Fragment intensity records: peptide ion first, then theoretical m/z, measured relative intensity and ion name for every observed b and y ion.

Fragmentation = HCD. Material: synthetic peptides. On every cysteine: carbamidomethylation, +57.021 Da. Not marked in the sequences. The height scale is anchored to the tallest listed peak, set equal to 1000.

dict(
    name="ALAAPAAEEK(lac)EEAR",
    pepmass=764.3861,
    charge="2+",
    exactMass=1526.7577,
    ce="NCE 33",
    ions=[(175.119, 55, "y_1"), (185.128, 373, "b_2"), (246.156, 76, "y_2"), (256.166, 599, "b_3"), (327.203, 57, "b_4"), (375.199, 38, "y_3"), (424.255, 13, "b_5"), (495.293, 12, "b_6"), (504.241, 33, "y_4"), (552.762, 8, "y_9++"), (601.288, 275, "y_10++"), (636.807, 31, "y_11++"), (704.357, 76, "y_5"), (833.400, 106, "y_6"), (962.443, 129, "y_7"), (1033.480, 228, "y_8"), (1104.517, 179, "y_9"), (1201.570, 1000, "y_10"), (1272.607, 76, "y_11"), (1343.644, 93, "y_12")]
)

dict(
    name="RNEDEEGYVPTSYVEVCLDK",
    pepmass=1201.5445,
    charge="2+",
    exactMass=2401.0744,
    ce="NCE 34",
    ions=[(147.113, 114, "y_1"), (262.140, 222, "y_2"), (375.224, 165, "y_3"), (400.194, 52, "b_3"), (515.221, 328, "b_4"), (535.254, 438, "y_4"), (634.323, 179, "y_5"), (763.365, 151, "y_6"), (773.306, 114, "b_6"), (830.328, 75, "b_7"), (862.434, 62, "y_7"), (993.391, 346, "b_8"), (1092.459, 1000, "b_9"), (1112.529, 82, "y_9"), (1290.560, 59, "b_11"), (1310.630, 194, "y_11"), (1377.592, 67, "b_12"), (1540.655, 116, "b_13"), (1639.724, 68, "b_14"), (1768.766, 221, "b_15"), (1867.834, 62, "b_16")]
)

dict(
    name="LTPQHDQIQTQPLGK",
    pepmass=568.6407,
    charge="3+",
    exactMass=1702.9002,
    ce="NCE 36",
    ions=[(147.113, 60, "y_1"), (204.134, 430, "y_2"), (215.139, 330, "b_2"), (317.218, 100, "y_3"), (410.701, 10, "b_7++"), (414.271, 1000, "y_4"), (542.330, 40, "y_5"), (632.836, 180, "y_11++"), (643.377, 200, "y_6"), (692.336, 20, "b_6"), (745.392, 130, "y_13++"), (771.436, 120, "y_7"), (795.915, 10, "y_14++"), (820.395, 40, "b_7"), (884.520, 50, "y_8"), (1012.579, 30, "y_9"), (1061.537, 20, "b_9"), (1127.605, 80, "y_10"), (1264.664, 70, "y_11")]
)

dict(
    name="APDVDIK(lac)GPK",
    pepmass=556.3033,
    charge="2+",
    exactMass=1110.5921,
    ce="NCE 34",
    ions=[(147.113, 70, "y_1"), (169.097, 70, "b_2"), (244.166, 207, "y_2"), (284.124, 613, "b_3"), (301.187, 508, "y_3"), (383.193, 47, "b_4"), (498.219, 35, "b_5"), (501.303, 344, "y_4"), (520.785, 371, "y_9++"), (614.387, 327, "y_5"), (729.414, 1000, "y_6"), (828.483, 887, "y_7"), (943.509, 431, "y_8"), (1040.562, 44, "y_9")]
)

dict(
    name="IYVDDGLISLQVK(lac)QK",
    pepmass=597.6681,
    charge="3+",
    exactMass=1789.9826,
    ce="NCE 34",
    ions=[(147.113, 145, "y_1"), (275.171, 211, "y_2"), (277.155, 304, "b_2"), (351.711, 18, "y_5++"), (376.223, 28, "b_3"), (408.253, 21, "y_6++"), (475.287, 733, "y_3"), (491.250, 38, "b_4"), (574.356, 615, "y_4"), (606.277, 21, "b_5"), (663.298, 301, "b_6"), (702.414, 589, "y_5"), (776.383, 241, "b_7"), (815.499, 298, "y_6"), (889.467, 35, "b_8"), (902.531, 1000, "y_7"), (1015.615, 221, "y_8"), (1185.720, 22, "y_10"), (1415.774, 43, "y_12")]
)

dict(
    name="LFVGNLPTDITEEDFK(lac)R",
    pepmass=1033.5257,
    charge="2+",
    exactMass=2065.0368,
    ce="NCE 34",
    ions=[(175.119, 168, "y_1"), (261.160, 251, "b_2"), (360.228, 24, "b_3"), (375.235, 32, "y_2"), (417.250, 14, "b_4"), (522.303, 289, "y_3"), (531.293, 70, "b_5"), (637.330, 95, "y_4"), (644.377, 51, "b_6"), (711.841, 23, "y_11++"), (766.373, 83, "y_5"), (895.416, 54, "y_6"), (996.463, 179, "y_7"), (1109.547, 220, "y_8"), (1224.574, 70, "y_9"), (1325.622, 86, "y_10"), (1422.675, 1000, "y_11"), (1535.759, 65, "y_12"), (1649.802, 20, "y_13"), (1691.816, 8, "b_15"), (1706.823, 67, "y_14"), (1805.892, 10, "y_15")]
)

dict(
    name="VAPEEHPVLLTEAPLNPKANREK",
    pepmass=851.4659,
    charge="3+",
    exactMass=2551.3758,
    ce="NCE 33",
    ions=[(147.113, 179, "y_1"), (171.113, 217, "b_2"), (421.746, 165, "y_7++"), (478.767, 96, "y_8++"), (583.836, 399, "y_10++"), (619.354, 98, "y_11++"), (663.310, 318, "b_6"), (745.432, 55, "y_6"), (842.484, 692, "y_7"), (859.431, 60, "b_8"), (945.544, 265, "y_17++"), (956.527, 344, "y_8"), (972.515, 135, "b_9"), (1014.073, 73, "y_18++"), (1069.611, 167, "y_9"), (1085.599, 156, "b_10"), (1166.664, 1000, "y_10"), (1186.647, 81, "b_11"), (1191.642, 88, "y_21++"), (1237.701, 244, "y_11"), (1315.689, 159, "b_12"), (1366.744, 87, "y_12"), (1386.726, 203, "b_13"), (1467.791, 152, "y_13"), (1693.960, 63, "y_15"), (1890.081, 72, "y_17")]
)

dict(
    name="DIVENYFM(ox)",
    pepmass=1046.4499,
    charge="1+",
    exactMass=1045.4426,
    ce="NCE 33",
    ions=[(166.053, 470, "y_1"), (229.118, 830, "b_2"), (313.122, 1000, "y_2"), (328.187, 440, "b_3"), (457.229, 210, "b_4"), (476.185, 210, "y_3"), (571.272, 120, "b_5"), (734.336, 330, "b_6")]
)

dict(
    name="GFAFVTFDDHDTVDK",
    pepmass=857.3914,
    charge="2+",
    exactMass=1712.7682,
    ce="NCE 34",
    ions=[(147.113, 129, "y_1"), (205.097, 685, "b_2"), (262.140, 166, "y_2"), (276.134, 1000, "b_3"), (415.188, 35, "y_7++"), (423.203, 144, "b_4"), (462.256, 157, "y_4"), (577.283, 119, "y_5"), (714.342, 254, "y_6"), (829.369, 241, "y_7"), (944.396, 372, "y_8"), (1091.464, 273, "y_9"), (1192.512, 421, "y_10"), (1291.580, 149, "y_11")]
)

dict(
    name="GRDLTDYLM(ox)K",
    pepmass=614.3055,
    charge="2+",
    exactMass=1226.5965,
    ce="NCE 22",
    ions=[(147.113, 240, "y_1"), (214.130, 60, "b_2"), (294.148, 390, "y_2"), (329.157, 70, "b_3"), (407.232, 90, "y_3"), (411.193, 60, "b_7++"), (467.735, 120, "b_8++"), (541.253, 170, "b_9++"), (543.289, 60, "b_5"), (570.296, 760, "y_4"), (658.315, 1000, "b_6"), (685.323, 40, "y_5"), (786.370, 50, "y_6"), (821.379, 210, "b_7"), (899.454, 50, "y_7"), (934.463, 460, "b_8"), (1014.481, 50, "y_8"), (1081.498, 250, "b_9")]
)

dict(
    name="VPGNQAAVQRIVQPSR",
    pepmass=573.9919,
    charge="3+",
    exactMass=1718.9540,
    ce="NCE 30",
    ions=[(175.119, 28, "y_1"), (197.128, 56, "b_2"), (492.291, 28, "y_8++"), (541.825, 56, "y_9++"), (577.344, 167, "y_10++"), (612.862, 250, "y_11++"), (676.891, 167, "y_12++"), (733.913, 222, "y_13++"), (762.424, 1000, "y_14++"), (810.950, 417, "y_15++")]
)

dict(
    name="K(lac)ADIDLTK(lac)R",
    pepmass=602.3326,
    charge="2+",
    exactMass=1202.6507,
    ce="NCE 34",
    ions=[(175.119, 203, "y_1"), (272.160, 243, "b_2"), (375.235, 47, "y_2"), (387.187, 430, "b_3"), (476.283, 132, "y_3"), (500.271, 24, "b_4"), (589.367, 320, "y_4"), (615.298, 27, "b_5"), (704.394, 496, "y_5"), (728.383, 8, "b_6"), (817.478, 330, "y_6"), (829.430, 9, "b_7"), (932.505, 1000, "y_7"), (1003.542, 487, "y_8")]
)

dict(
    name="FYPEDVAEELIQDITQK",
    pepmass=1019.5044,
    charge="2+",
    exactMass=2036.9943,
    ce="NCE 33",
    ions=[(147.113, 125, "y_1"), (275.171, 120, "y_2"), (311.139, 135, "b_2"), (376.219, 608, "y_3"), (489.303, 348, "y_4"), (604.330, 393, "y_5"), (732.389, 604, "y_6"), (845.473, 518, "y_7"), (864.439, 181, "y_15++"), (958.557, 463, "y_8"), (1087.599, 486, "y_9"), (1216.642, 607, "y_10"), (1287.679, 1000, "y_11"), (1386.747, 224, "y_12"), (1501.774, 331, "y_13"), (1630.817, 128, "y_14"), (1727.870, 276, "y_15")]
)